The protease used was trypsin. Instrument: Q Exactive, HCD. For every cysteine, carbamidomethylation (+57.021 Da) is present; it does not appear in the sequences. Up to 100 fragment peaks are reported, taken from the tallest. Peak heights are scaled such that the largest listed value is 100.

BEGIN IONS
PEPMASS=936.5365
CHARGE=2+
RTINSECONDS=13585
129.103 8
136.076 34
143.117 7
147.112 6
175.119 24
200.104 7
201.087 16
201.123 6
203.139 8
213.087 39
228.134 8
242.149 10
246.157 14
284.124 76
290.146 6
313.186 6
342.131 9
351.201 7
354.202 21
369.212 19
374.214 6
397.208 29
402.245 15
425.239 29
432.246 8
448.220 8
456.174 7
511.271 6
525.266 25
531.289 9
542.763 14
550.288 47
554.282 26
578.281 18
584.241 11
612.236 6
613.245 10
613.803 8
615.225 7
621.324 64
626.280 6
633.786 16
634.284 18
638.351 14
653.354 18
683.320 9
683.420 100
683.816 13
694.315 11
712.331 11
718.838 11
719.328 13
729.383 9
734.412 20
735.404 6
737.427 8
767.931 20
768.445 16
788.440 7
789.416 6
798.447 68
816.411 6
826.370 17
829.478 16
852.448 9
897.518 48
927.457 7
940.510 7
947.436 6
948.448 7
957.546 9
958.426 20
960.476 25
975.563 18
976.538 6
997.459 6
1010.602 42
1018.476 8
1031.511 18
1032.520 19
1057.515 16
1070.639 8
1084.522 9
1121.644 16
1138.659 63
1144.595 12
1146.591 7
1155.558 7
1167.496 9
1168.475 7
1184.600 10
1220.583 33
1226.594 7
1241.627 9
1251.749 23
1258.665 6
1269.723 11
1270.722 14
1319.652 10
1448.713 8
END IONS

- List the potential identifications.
  * [Gln->pyro-Glu]-QLLPDAIQLVDPALGVAR (0.99)

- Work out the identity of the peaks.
  y1 175.119; int. GVA 228.134; int. ALG 242.149; y2 246.157; int. PDA 284.124; int. AIQ 313.186; int. LPDA 397.208; y4 402.245; int. LVDP 425.239; int. PDAIQ 525.266; b5 550.288; b6 621.324; int. PDAIQL 638.351; y7 683.420; b7 734.412; y15²⁺ 767.931; y8 798.447; y9 897.518; b9-H2O 957.546; b9 975.563; y10 1010.602; y11-NH3 1121.644; y11 1138.659; y12 1251.749

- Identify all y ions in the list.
  y1, y2, y4, y7, y8, y9, y10, y11, y12 and y15.

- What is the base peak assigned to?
  m/z 683.420 is y7: the last 7 residues (PALGVAR), charge 1+.

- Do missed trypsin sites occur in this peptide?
  No site was missed.

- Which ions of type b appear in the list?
  b5, b6, b7 and b9.